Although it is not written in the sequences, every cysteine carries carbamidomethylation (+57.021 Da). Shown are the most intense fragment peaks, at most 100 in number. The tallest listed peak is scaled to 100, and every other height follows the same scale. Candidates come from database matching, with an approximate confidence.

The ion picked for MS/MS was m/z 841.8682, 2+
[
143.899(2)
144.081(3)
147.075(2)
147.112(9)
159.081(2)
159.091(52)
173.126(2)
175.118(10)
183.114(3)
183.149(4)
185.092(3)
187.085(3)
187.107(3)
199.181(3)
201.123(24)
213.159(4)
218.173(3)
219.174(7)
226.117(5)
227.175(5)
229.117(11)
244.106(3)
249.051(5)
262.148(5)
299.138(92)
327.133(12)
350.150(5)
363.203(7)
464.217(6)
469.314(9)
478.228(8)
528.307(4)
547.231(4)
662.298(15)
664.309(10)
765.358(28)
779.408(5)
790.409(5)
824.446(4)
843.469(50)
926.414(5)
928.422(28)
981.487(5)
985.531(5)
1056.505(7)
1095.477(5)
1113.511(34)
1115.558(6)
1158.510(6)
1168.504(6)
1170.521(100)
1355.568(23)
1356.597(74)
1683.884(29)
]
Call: unassigned

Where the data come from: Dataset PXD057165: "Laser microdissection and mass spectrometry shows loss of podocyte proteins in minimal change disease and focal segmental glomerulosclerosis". Sample source (organism): Homo sapiens. Conditions of this sample: material: kidney glomeruli (laser-microdissected, FFPE biopsy); clinical group: primary focal segmental glomerulosclerosis. Proteolytic enzyme: trypsin. The measurements were made on Q Exactive.